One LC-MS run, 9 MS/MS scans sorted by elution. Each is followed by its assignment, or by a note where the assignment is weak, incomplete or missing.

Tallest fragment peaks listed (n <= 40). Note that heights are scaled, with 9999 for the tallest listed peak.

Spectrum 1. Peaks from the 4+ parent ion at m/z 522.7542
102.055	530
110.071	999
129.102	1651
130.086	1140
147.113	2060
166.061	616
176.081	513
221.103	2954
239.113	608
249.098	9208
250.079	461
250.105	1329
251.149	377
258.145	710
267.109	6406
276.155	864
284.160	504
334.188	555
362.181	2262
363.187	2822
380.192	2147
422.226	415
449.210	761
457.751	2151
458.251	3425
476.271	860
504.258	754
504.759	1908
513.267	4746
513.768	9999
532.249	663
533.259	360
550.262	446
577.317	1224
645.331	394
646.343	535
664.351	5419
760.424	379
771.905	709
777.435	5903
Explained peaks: 422.226 (y7^2), 771.905 (y13^2), 102.055 (imm E)
Rank 1: ATEDEGSEQK[+57.0215]IPEATNRR (speculative, 30%) or none of these (fair, 70%)

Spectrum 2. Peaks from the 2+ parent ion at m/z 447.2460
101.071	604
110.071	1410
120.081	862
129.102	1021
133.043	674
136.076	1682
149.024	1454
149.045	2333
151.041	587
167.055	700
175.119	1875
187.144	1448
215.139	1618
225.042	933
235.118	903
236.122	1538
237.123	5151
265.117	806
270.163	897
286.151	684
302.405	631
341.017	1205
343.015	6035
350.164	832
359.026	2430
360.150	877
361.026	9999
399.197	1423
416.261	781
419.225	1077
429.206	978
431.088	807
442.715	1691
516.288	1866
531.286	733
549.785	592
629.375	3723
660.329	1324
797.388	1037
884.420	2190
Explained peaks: 175.119 (y1 +R), 516.288 (y4 +NVQ), 629.375 (y5 +L), 265.117 (b2 +TY), 286.151 (y2-17), 237.123 (a2), 101.071 (imm Q), 136.076 (imm Y)
Rank 1: TYLNVQR (good, 85%) or none of these (speculative, 15%)
Formula: C39H64N12O12
Backbone bonds with an ion: 3 of 6
From protein: Alpha-1-acid glycoprotein 1 (ORM1, P02763)
Residues the ladder does not order: T1-Y2, N4-Q6

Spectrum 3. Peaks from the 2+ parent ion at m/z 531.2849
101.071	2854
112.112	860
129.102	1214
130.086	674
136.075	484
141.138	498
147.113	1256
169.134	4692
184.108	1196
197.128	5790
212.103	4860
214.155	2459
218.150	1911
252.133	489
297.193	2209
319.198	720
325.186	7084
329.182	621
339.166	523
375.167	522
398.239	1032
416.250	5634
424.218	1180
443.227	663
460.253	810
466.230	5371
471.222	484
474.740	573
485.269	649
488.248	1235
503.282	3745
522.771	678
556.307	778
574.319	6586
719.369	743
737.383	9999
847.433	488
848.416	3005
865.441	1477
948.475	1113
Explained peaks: none
Rank 1: unassigned

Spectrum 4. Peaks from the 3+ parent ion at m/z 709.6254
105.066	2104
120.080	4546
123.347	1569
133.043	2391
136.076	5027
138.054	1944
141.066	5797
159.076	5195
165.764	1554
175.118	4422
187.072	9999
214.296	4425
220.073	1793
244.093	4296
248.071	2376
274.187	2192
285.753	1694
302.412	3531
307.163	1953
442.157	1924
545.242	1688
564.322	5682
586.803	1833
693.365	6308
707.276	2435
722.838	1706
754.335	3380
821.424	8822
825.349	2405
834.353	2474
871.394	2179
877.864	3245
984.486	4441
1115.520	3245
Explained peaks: 175.118 (y1 +R), 564.322 (y4 +GK[+57.0215]F), 693.365 (y5 +E), 821.424 (y6 +Q), 984.486 (y7 +Y), 1115.520 (y8 +M), 754.335 (y12^2), 834.353 (y13^2 +C[+57.0215]), 877.864 (y14^2 +S), 187.072 (b2 +AD), 244.093 (b3 +G), 825.349 (y13-18^2), 442.157 (b5-18), 159.076 (a2), 220.073 (int(SC[+57.0215]-28)), 248.071 (int(SC[+57.0215])), 120.080 (imm F), 133.043 (imm C(cam)), 136.076 (imm Y)
Rank 1: ADGESC[+57.0215]SASM[+15.9949]MYQEGK[+57.0215]FR (fair, 65%) or none of these (speculative, 35%)

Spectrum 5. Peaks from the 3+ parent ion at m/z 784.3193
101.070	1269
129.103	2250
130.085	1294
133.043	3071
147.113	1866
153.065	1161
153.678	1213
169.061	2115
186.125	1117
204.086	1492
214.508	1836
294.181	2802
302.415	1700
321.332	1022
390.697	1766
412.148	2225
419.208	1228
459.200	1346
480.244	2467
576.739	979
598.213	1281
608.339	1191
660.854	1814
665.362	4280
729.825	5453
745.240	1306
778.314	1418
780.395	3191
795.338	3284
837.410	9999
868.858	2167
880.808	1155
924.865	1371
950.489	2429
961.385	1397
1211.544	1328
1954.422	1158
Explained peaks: 147.113 (y1 +K), 294.181 (y2 +F), 480.244 (y4 +GE), 608.339 (y5 +K), 665.362 (y6 +G), 390.697 (y7^2 +N[+0.9840]), 837.410 (y8 +G), 419.208 (y8^2), 950.489 (y9 +L), 729.825 (y13^2), 795.338 (y14^2 +M), 868.858 (y15^2 +M[+15.9949]), 129.103 (y1-18), 130.085 (y1-17), 169.061 (b2-17), 412.148 (b4-18), 598.213 (b6-17), 745.240 (b7-17), 101.070 (a1), 778.314 (precursor-18^3), 186.125 (int(GK)), 133.043 (imm C(cam))
Rank 1: QGEN[+0.9840]GQM[+15.9949]MSC[+57.0215]TC[+57.0215]LGN[+0.9840]GKGEFK (good, 90%) or Q[+0.9840]GENGQM[+15.9949]MSC[+57.0215]TC[+57.0215]LGN[+0.9840]GKGEFK (speculative, 5%)
Formula: C92H147N27O37S4
Backbone bonds with an ion: 11 of 20
From protein: Fibronectin (FN1, P02751)
Residues the ladder does not order: Q1-Q6, S9-C12, G18-E19

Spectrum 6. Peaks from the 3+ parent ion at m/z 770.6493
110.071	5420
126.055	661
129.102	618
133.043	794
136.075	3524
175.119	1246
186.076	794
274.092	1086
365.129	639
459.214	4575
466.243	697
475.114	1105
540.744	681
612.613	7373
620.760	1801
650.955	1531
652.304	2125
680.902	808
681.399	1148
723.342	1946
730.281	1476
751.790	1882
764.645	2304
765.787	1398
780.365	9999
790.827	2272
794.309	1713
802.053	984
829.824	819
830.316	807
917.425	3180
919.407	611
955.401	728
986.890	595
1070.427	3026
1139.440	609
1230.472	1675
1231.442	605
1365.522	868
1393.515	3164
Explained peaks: 175.119 (y1 +R), 466.243 (y3 +QY), 652.304 (y5 +GE), 723.342 (y6 +A), 780.365 (y7 +G), 917.425 (y8 +H), 459.214 (y8^2), 540.744 (y9^2 +Y), 620.760 (y10^2 +C[+57.0215]), 790.827 (y13^2 +PQD), 650.955 (y16^3 +DVR), 475.114 (b4), 730.281 (b6 +VR), 955.401 (b8 +PQ), 1070.427 (b9 +D), 1230.472 (b10 +C[+57.0215]), 1393.515 (b11 +Y), 765.787 (b12^2 +H), 794.309 (b13^2 +G), 829.824 (b14^2 +A), 986.890 (b17^2 +GEQ), 1365.522 (a11), 764.645 (precursor-18^3), 110.071 (imm H), 133.043 (imm C(cam)), 136.075 (imm Y)
Rank 1: C[+39.9949]TDDVRPQDC[+57.0215]YHGAGEQYR (fair, 70%) or none of these (speculative, 30%)

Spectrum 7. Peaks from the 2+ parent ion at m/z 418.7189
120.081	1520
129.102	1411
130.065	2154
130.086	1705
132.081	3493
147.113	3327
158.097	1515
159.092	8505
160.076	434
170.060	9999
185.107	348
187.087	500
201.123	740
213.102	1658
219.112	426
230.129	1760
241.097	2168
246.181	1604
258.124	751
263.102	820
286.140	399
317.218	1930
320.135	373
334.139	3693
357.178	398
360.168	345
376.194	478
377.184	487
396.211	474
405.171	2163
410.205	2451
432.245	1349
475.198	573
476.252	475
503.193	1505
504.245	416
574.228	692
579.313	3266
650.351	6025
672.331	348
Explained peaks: 147.113 (y1 +K), 246.181 (y2 +V), 317.218 (y3 +A), 432.245 (y4 +D), 579.313 (y5 +F), 650.351 (y6 +A), 258.124 (b2 +WA), 129.102 (y1-18), 130.086 (y1-17), 230.129 (a2), 410.205 (precursor-17^2), 219.112 (int(AF)), 263.102 (int(FD)), 286.140 (int(DAV)), 334.139 (int(AFD)), 120.081 (imm F), 159.092 (imm W)
Rank 1: WAFDAVK (firm, 99%)
Formula: C41H57N9O10
Backbone bonds with an ion: 6 of 6
From protein: Protein AMBP (AMBP, P02760)
Residues the ladder does not order: none

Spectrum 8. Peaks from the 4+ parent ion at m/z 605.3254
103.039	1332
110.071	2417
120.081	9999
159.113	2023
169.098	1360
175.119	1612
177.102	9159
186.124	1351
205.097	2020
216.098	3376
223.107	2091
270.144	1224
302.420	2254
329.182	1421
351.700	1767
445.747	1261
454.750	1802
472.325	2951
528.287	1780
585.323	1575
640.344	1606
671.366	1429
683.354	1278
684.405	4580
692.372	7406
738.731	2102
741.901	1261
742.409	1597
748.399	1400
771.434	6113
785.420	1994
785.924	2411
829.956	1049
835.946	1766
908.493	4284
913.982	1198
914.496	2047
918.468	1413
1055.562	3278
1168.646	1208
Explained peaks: 175.119 (y1 +R), 472.325 (y4 +LAI), 684.405 (y6 +PD), 771.434 (y7 +S), 908.493 (y8 +H), 454.750 (y8^2), 1055.562 (y9 +F), 528.287 (y9^2), 1168.646 (y10 +I), 692.372 (y12^2 +SQ), 741.901 (y13^2 +V), 785.420 (y14^2 +S), 835.946 (y15^2 +T), 913.982 (y17^2 +GV), 671.366 (y18^3 +K[+57.0215]), 738.731 (y20^3 +TT), 205.097 (b2 +GF), 748.399 (b7), 445.747 (y8-18^2), 640.344 (y11-17^2), 918.468 (b9-18), 177.102 (a2), 216.098 (int(SQ)), 329.182 (int(SQI)), 110.071 (imm H), 120.081 (imm F), 742.409 (y13^2+i), 785.924 (y14^2+i)
Rank 1: GFTTK[+57.0215]GVTSVSQIFHSPDLAIR (fair, 70%) or none of these (speculative, 30%)

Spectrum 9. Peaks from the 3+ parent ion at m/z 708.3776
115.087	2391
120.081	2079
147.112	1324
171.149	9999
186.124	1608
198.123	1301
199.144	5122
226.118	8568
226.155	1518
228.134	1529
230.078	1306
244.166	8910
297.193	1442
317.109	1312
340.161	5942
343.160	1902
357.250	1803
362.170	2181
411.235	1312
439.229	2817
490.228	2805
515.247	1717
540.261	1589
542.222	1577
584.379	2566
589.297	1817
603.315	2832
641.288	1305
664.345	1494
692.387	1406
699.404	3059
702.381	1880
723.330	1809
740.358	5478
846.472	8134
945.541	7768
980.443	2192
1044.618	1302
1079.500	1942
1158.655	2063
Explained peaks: 147.112 (y1 +K), 244.166 (y2 +P), 357.250 (y3 +I), 584.379 (y5 +VQ), 699.404 (y6 +D), 846.472 (y7 +F), 945.541 (y8 +V), 1044.618 (y9 +V), 1158.655 (y10 +N), 692.387 (y12^2 +PQ), 199.144 (b2 +VV), 515.247 (b5 +NN[+0.9840]S), 740.358 (b7 +PQ), 226.155 (y2-18), 723.330 (b7-17), 171.149 (a2), 198.123 (int(PQ-28)), 226.118 (int(PQ)), 228.134 (int(VQ)), 230.078 (int(NN[+0.9840])), 317.109 (int(NN[+0.9840]S)), 340.161 (int(PQN)), 343.160 (int(DVQ)), 362.170 (int(VFD)), 439.229 (int(PQNV)), 490.228 (int(FDVQ)), 664.345 (int(PQPQNV)), 120.081 (imm F)
Rank 1: VVNN[+0.9840]SPQPQNVVFDVQIPK (tentative, 50%) or VVN[+0.9840]NSPQPQNVVFDVQIPK (tentative, 45%)
From protein: Inter-alpha-trypsin inhibitor heavy chain H2 (ITIH2, P19823)

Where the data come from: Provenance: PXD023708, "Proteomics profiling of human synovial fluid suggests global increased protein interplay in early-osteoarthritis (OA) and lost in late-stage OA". The sample was prepared from Homo sapiens. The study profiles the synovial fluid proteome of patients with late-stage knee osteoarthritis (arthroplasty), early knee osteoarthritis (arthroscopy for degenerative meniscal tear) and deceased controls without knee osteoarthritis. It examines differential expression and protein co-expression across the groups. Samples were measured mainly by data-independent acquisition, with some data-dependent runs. Proteins were cut into peptides with trypsin. Instrument: Q Exactive HF-X, HCD.